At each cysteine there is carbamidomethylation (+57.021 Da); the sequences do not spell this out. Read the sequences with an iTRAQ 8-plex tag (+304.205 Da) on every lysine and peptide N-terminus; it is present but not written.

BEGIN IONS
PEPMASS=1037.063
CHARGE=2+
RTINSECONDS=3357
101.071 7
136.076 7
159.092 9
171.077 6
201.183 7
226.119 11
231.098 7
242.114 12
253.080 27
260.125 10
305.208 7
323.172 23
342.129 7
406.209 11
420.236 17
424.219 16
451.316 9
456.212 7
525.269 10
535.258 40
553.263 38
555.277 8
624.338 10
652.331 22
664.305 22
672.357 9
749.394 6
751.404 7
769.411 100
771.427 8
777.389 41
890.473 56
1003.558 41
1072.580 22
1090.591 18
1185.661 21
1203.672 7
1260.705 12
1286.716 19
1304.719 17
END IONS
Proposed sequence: DDELLLSLTPPQTEVV
ID confidence: 99%
PTMs: only the fixed ones; Cleavages seen: 10 of 15; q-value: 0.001; Source protein: Uncharacterized protein (C7M84_009146, A0A3R7M492); Residues: 233-248; Species: Penaeus vannamei; Measured neutral mass: 2072.111 Da; Peptide ends: one end was not made by the enzyme; Stretches of unproven order: P11-V16
Matched peaks: 672.357 is y6, 769.411 is y7, 420.236 is b1, 535.258 is b2, 664.305 is b3, 777.389 is b4, 890.473 is b5, 1003.558 is b6, 1090.591 is b7, 1203.672 is b8, 1304.719 is b9, 751.404 is y7-H2O, 1072.580 is b7-H2O, 1185.661 is b8-H2O, 1286.716 is b9-H2O, 749.394 is a4, 226.119 is int PQ, 231.098 is int TE, 323.172 is int PPQ, 424.219 is int TPPQ, 553.263 is int PPQTE, 555.277 is int PQTEV, 652.331 is int PPQTEV, 101.071 is Q immonium

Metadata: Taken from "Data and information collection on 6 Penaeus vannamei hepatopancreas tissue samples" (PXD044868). The origin of the sample is Penaeus vannamei. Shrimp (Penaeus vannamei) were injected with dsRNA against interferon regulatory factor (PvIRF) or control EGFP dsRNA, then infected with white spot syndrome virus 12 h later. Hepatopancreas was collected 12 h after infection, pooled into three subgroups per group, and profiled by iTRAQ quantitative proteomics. Sample conditions: material: hepatopancreas; treatment: white spot syndrome virus infection; time: 12 h post infection. The enzyme used for digestion was trypsin. Spectra were acquired on Q Exactive HF.